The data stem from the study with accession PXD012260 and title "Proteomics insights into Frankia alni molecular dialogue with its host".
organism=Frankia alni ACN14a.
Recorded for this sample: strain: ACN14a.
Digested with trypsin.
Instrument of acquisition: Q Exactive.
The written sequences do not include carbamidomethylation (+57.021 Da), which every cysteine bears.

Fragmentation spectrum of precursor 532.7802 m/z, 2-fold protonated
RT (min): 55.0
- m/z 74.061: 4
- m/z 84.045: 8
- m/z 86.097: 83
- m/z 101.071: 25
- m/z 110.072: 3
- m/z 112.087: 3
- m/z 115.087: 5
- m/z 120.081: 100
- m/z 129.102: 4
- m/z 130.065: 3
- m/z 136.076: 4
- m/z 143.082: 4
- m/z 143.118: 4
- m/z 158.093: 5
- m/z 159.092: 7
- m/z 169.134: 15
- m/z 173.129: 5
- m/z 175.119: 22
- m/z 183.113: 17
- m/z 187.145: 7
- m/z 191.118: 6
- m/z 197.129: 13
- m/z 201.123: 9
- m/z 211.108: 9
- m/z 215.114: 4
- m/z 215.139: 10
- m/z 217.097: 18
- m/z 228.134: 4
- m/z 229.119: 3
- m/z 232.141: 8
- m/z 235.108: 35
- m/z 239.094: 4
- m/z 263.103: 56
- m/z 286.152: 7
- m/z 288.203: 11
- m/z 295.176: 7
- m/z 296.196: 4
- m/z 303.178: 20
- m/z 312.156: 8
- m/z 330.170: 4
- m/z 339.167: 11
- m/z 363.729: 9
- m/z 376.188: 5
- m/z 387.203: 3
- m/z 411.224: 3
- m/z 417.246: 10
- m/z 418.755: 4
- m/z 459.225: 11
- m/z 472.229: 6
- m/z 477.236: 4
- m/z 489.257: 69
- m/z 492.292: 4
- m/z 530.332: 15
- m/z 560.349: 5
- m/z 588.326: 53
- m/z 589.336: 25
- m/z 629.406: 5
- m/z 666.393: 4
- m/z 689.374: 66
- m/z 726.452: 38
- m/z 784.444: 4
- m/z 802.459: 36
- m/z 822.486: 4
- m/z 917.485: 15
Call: FDLTVWAGR (prob. 99%)
Error: +0.7 ppm | Bond coverage: 8 of 8 | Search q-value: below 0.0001 | Protein: Dioxygenase component, beta subunit (FRAAL3401, Q0RKB3) | Protein's organism: Frankia alni | Measured neutral mass: 1063.546 Da | Order not fixed by the main ion series: none
Labelled peaks:
y1 175.119
y2 232.141
y3 303.178
y4 489.257
y5 588.326
y6 689.374
y7 802.459
y8 917.485
b2 263.103
b3 376.188
b4 477.236
y1-NH3 158.093
y2-NH3 215.114
y3-NH3 286.152
y4-NH3 472.229
y7-H2O 784.444
b4-H2O 459.225
a2 235.108
internal TV-CO 173.129
internal TV-H2O 183.113
internal LT-CO 187.145
internal LT-H2O 197.129
internal TV 201.123
internal LT 215.139
internal DL 229.119
internal TVW 387.203
imm(T) 74.061
imm(L/I) 86.097
imm(R-NH3) 112.087
imm(F) 120.081
imm(W) 159.092